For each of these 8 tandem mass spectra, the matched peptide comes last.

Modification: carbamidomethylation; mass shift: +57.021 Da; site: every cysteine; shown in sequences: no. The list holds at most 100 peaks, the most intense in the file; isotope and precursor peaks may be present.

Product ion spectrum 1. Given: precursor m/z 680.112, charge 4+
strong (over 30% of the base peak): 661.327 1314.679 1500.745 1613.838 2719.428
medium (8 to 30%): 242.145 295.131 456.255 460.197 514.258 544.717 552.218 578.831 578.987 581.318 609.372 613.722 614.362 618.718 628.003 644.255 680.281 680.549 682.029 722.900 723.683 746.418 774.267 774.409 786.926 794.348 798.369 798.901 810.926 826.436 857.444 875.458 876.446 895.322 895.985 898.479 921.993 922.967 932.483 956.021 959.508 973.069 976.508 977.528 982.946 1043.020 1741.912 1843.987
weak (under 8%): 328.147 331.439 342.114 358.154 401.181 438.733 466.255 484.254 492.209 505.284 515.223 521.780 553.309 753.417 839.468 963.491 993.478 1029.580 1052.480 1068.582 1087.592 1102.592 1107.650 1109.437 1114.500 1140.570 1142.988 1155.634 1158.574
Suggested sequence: REDIFLTTKLWCTFHRPELVR, 90%
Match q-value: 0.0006; Observed mass: 2716.419 Da; Residues the ladder does not order: R1-D3, C12-R21
Peak labels: 1314.679 is y10, 1500.745 is y11, 1613.838 is y12, 1741.912 is y13, 581.318 is y13^3+, 921.993 is y14^2+, 1102.592 is y17^2+, 401.181 is b3, 514.258 is b4, 661.327 is b5, 774.409 is b6, 875.458 is b7, 976.508 is b8, 798.901 is y12-17^2+, 963.491 is y15-18^2+, 857.444 is b7-18, 1087.592 is b9-17, 746.418 is a6

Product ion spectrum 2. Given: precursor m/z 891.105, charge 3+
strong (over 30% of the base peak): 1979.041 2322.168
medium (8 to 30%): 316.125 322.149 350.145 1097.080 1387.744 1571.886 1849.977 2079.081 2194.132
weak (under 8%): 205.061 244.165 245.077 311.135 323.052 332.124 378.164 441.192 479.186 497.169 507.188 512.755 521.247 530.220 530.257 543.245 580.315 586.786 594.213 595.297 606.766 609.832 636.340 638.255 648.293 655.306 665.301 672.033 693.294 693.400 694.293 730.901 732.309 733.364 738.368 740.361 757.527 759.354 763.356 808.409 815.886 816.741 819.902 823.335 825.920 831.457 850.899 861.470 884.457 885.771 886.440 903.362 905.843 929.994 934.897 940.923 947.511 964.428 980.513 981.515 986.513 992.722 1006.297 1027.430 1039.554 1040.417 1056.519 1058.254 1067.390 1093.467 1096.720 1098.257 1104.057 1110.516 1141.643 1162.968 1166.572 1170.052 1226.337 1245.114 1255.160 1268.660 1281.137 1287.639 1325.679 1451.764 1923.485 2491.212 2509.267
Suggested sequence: YWEDVEMFLARPDDLVIATYPK, 90%
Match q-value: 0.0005; Observed mass: 2670.293 Da; Residues the ladder does not order: Y1-W2, M7-F8, L9-A10, R11-L15, V16-Y20, P21-K22
Peak labels: 244.165 is y2, 1387.744 is y12, 1571.886 is y14, 1849.977 is y16, 1979.041 is y17, 1039.554 is y18^2+, 1097.080 is y19^2+, 2322.168 is y20, 350.145 is b2, 479.186 is b3, 594.213 is b4, 693.294 is b5, 940.923 is b15^2+, 981.515 is y17-17^2+, 2491.212 is y21-17, 322.149 is a2, 245.077 is internal ED, 521.247 is internal EMFL

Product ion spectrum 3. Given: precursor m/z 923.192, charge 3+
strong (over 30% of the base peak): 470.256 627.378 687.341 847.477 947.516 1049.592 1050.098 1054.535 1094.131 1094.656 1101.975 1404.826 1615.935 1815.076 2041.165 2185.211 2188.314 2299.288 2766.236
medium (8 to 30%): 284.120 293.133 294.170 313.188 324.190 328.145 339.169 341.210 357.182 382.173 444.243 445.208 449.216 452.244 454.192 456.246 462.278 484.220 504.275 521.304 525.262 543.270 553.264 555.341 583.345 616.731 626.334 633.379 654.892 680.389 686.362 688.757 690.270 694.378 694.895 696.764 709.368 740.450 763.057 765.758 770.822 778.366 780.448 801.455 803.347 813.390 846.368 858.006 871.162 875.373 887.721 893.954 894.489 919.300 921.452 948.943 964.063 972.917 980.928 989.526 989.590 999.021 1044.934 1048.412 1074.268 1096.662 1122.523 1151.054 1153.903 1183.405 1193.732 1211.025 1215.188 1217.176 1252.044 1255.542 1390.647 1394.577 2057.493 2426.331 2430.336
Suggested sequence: NLLEISGPETVPLPNVPSVALPSKPAK, 90%
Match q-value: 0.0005; Observed mass: 2766.554 Da; Residues the ladder does not order: N1-L2, L3-E4, P8-E9, V11-L13, P14-N15, P17-A20, P22-K27
Peak labels: 627.378 is y6, 740.450 is y7, 1094.656 is y11, 1193.732 is y12, 1404.826 is y14, 1815.076 is y18, 2041.165 is y20, 1049.592 is y21^2+, 2185.211 is y22, 847.477 is y25^3+, 470.256 is b4, 583.345 is b5, 1054.535 is b10, 964.063 is y19-17^2+, 324.190 is b3-17, 452.244 is b4-18, 313.188 is internal PSK, 521.304 is internal PLPNV, 1050.098 is y21^2+ M+1

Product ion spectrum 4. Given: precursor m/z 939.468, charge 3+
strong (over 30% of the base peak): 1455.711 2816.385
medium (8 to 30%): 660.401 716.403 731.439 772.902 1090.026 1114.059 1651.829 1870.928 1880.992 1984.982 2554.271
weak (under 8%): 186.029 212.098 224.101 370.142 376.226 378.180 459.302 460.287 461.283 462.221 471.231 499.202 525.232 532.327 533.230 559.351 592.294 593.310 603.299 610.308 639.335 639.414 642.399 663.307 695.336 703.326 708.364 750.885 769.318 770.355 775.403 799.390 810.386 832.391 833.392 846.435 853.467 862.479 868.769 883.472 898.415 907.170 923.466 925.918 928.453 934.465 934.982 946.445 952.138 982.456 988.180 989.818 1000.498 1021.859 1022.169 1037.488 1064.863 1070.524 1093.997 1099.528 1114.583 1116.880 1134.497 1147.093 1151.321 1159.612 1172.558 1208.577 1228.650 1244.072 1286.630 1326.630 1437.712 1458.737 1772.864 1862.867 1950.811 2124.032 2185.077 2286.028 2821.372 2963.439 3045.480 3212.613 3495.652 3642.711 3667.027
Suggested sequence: FDVYLGHNPAGTSTQDLFHWAQLAK, 90%
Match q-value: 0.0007; Observed mass: 2815.382 Da; Residues the ladder does not order: F1-D2, V3-Y4, P9-T12, S13-Q15, D16-F18, W20-K25
Peak labels: 716.403 is y6, 853.467 is y7, 1228.650 is y10, 772.902 is y13^2+, 1870.928 is y17, 1984.982 is y18, 1090.026 is y20^2+, 2554.271 is y23, 525.232 is b4, 695.336 is b6, 832.391 is b7, 946.445 is b8, 982.456 is b18^2+, 1326.630 is b24-18^2+

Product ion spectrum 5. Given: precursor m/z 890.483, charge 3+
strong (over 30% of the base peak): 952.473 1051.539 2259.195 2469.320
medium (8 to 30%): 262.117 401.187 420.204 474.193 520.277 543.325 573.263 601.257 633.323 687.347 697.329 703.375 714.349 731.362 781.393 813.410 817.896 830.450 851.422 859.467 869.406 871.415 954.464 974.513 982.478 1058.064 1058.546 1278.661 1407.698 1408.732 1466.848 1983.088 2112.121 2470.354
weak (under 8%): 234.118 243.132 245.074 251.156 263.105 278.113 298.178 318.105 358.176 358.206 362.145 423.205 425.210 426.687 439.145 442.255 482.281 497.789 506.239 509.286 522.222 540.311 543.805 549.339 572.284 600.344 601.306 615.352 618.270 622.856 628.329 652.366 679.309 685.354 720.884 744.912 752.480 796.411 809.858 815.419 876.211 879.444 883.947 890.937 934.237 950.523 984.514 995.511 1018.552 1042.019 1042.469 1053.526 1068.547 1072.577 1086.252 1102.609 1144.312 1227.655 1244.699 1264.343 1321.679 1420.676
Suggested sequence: SLPIFEVQRPFLFLLWDQQHR, 90%
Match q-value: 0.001; Observed mass: 2668.427 Da; Residues the ladder does not order: S1-L2, V7-L15, W16-R21
Peak labels: 869.406 is y6, 1983.088 is y15, 2112.121 is y16, 2259.195 is y17, 2469.320 is y19, 298.178 is b3

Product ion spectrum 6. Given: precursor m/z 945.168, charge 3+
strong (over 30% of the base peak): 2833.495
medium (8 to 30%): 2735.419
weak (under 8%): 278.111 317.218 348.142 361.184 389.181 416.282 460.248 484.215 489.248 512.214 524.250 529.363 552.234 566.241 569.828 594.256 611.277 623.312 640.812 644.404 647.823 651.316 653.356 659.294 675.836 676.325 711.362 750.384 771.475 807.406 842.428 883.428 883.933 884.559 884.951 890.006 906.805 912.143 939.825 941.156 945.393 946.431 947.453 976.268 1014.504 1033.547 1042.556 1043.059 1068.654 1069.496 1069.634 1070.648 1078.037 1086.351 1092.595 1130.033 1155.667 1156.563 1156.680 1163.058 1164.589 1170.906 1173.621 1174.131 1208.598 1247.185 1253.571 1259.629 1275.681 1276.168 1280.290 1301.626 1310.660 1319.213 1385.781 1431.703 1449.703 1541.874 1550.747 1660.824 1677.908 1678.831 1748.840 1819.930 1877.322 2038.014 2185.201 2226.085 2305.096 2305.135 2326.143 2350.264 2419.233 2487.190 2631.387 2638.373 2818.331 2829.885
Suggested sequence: VPSGFYVGSYVHGVTQSPSLQNLVLGK, 90%
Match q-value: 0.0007; Observed mass: 2832.482 Da; Residues the ladder does not order: S9-V11, H12-G13, P18-S19, Q21-N22, L25-K27
Peak labels: 317.218 is y3, 416.282 is y4, 529.363 is y5, 771.475 is y7, 884.559 is y8, 1068.654 is y10, 1155.667 is y11, 1677.908 is y16, 1042.556 is y20^2+, 1173.621 is y22^2+, 1247.185 is y23^2+, 1275.681 is y24^2+, 1319.213 is y25^2+, 912.143 is y26^3+, 651.316 is b6, 750.384 is b7, 807.406 is b8, 1156.563 is b11, 675.836 is b13^2+, 1449.703 is b14, 1550.747 is b15, 1678.831 is b16, 883.428 is b17^2+, 2305.135 is b22, 569.828 is y11-17^2+, 1033.547 is y20-18^2+, 1310.660 is y25-17^2+, 1431.703 is b14-18, 1660.824 is b16-18, 1748.840 is b17-17, 2833.495 is precursor, 883.933 is b17^2+ M+1, 1043.059 is y20^2+ M+1, 1156.680 is y11 M+1, 1174.131 is y22^2+ M+1

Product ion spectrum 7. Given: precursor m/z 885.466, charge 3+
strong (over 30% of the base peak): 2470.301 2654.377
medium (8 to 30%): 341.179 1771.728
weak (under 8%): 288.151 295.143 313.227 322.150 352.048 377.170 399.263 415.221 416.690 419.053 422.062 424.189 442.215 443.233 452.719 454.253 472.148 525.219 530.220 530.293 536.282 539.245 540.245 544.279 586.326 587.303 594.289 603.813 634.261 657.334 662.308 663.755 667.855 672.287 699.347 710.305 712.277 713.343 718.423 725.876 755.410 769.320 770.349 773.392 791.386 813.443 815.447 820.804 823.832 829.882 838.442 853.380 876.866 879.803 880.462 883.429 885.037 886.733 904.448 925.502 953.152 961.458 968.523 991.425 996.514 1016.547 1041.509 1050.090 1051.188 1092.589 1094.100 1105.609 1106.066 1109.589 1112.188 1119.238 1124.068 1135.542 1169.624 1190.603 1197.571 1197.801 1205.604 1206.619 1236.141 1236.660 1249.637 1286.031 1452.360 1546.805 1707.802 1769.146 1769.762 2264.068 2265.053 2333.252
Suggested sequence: SPHFSDVLIIPDKPFEDLNTNKK, 90%
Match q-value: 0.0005; Observed mass: 2653.376 Da; Residues the ladder does not order: S1-P2, F4-S5, D6-V7, P11-K13, F15-N21
Peak labels: 1205.604 is y10, 773.392 is y13^2+, 1050.090 is y18^2+, 2333.252 is y20, 2470.301 is y21, 322.150 is b3, 770.349 is b7, 883.429 is b8, 442.215 is b8^2+, 996.514 is b9, 1109.589 is b10, 1546.805 is b14, 1190.603 is b21^2+, 586.326 is y5-18, 587.303 is y5-17, 838.442 is b15-18^2+, 968.523 is a9, 879.803 is precursor-17^3+, 2654.377 is precursor, 341.179 is internal PDK

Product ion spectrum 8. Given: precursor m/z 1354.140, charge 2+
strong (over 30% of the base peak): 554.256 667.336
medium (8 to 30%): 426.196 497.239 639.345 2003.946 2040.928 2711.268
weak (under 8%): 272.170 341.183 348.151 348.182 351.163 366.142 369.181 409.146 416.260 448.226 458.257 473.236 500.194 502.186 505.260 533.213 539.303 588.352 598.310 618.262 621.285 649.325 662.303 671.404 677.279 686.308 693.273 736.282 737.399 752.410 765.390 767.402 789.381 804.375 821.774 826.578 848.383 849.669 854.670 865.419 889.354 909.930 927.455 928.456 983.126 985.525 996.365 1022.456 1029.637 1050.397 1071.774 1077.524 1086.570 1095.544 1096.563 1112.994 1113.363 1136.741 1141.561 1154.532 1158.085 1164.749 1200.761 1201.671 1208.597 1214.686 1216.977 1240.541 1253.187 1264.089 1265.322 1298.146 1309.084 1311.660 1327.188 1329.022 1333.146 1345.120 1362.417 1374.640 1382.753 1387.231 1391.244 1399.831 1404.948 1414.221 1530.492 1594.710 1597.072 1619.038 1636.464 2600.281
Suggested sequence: [Gln->pyro-Glu]-QASVGAGIPYSVPAWSCQMICGSGLK, 90%
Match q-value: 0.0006; Observed mass: 2706.265 Da; Residues the ladder does not order: Q1-V4, P9-Y10, S11-V12, P13-W15, S16-Q18, M19-K26
Peak labels: 865.419 is y8, 1240.541 is y11, 1594.710 is y14, 2040.928 is y18, 1077.524 is y19^2+, 1141.561 is y21^2+, 369.181 is b4, 426.196 is b5, 497.239 is b6, 554.256 is b7, 667.336 is b8, 927.455 is b10, 848.383 is y8-17, 351.163 is b4-18, 649.325 is b8-18, 1095.544 is b12-18, 341.183 is a4, 639.345 is a8, 1345.120 is precursor-18^2+

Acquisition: The sample under study is from Mus musculus. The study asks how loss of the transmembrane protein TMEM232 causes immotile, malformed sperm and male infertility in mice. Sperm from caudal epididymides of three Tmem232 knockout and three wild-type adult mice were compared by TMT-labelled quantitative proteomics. The protease used was trypsin. Instrument for these spectra: timsTOF Pro. Note that fragments of known charge are reported as if singly charged.